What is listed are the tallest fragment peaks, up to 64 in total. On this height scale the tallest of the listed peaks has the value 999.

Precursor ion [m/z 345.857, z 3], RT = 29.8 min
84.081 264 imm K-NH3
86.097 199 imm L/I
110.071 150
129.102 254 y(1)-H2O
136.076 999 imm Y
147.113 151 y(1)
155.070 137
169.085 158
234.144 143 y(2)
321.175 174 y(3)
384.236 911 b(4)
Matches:
* RGIGPAYSSK, 0.90
Calculated mass: 1034.5509 Da; Matched intensity: 87%; Cleavages seen: 4 of 9; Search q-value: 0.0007; From protein: Adenylosuccinate synthetase, chloroplastic (PURA, A8IW34); Protein positions: 166-175; Protein's organism: Chlamydomonas reinhardtii; Residues the ladder does not order: R1-G4, P5-Y7

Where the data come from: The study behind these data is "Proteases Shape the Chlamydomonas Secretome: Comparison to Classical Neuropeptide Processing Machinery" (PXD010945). organism=Chlamydomonas reinhardtii. Digested with trypsin. Analysis was carried out on Orbitrap Fusion.